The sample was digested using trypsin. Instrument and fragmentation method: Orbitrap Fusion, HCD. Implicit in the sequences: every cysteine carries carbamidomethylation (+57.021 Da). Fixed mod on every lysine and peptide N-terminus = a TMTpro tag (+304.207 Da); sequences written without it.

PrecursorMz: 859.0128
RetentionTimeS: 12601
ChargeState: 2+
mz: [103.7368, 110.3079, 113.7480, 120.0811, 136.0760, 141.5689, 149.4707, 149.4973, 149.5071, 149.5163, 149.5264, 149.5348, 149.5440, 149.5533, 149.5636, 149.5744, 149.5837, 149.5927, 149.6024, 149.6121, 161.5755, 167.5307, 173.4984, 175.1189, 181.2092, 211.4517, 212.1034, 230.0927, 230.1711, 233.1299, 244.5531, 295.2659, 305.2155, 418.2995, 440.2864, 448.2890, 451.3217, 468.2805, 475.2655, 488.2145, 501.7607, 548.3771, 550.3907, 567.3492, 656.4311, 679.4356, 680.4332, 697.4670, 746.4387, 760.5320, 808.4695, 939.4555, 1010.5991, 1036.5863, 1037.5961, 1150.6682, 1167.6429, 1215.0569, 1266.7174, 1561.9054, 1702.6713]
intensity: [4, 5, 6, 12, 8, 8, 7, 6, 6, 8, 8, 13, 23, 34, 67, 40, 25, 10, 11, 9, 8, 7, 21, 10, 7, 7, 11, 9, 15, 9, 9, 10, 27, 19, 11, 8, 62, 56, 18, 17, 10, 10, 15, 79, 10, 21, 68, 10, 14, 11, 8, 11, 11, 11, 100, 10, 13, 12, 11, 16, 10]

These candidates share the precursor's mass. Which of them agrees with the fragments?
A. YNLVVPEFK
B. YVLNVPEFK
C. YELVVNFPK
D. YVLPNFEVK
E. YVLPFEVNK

Option: D; peptide: YVLPNFEVK. Ion matches (b and y): 3 for A, 7 for B, 4 for C, 9 for D and 7 for E.

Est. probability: 99%
Ions assigned:
mz,ion
120.0811,imm F
136.0760,imm Y
212.1034,PN internal
305.2155,whole tag
440.2864,a1
451.3217,y1
468.2805,b1
488.2145,PNFE internal
550.3907,y2
567.3492,b2
679.4356,y3
680.4332,b3
1037.5961,y6
1167.6429,b7
1266.7174,b8